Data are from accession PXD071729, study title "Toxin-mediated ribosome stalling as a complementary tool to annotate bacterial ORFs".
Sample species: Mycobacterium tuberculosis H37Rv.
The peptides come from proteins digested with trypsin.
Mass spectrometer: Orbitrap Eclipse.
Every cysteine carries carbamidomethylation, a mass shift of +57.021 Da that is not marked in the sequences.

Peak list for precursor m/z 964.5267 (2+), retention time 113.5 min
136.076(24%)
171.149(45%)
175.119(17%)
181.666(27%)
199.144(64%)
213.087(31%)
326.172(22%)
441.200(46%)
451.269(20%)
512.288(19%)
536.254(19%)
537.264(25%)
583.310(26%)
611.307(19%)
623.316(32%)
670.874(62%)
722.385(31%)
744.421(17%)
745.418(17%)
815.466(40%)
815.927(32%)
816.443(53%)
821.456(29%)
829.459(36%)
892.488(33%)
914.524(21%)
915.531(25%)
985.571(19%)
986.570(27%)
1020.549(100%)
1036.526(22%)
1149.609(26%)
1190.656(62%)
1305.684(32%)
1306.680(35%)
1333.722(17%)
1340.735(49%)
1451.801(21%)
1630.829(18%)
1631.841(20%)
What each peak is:
y1: 175.119
y3: 451.269
y5: 623.316
y6: 722.385
y7: 821.456
y8: 892.488
y10: 1020.549
y12: 1190.656
y13: 1305.684
y16++: 815.927
b2: 199.144
a2: 171.149
int(PD): 213.087
int(PDL): 326.172
int(PDLD): 441.200
int(PDLDGL): 611.307
imm. Y: 136.076
y13 iso1: 1306.680
Call: VVVPDLDGLGAAVVGDYLR - almost certain
PTMs: none
Molecular formula: C87H142N22O27
Calculated mass: 1927.0415 Da
Error: -1.4 ppm
Intensity explained: 53%
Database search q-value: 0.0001
Likely co-fragmented peptide: LGM[Oxidation]FAPALSYLEEPDGPVAVAAVDGALAK/3 at m/z 963.50, with b5 536.254, y8 744.421, y9 815.466, y11 985.571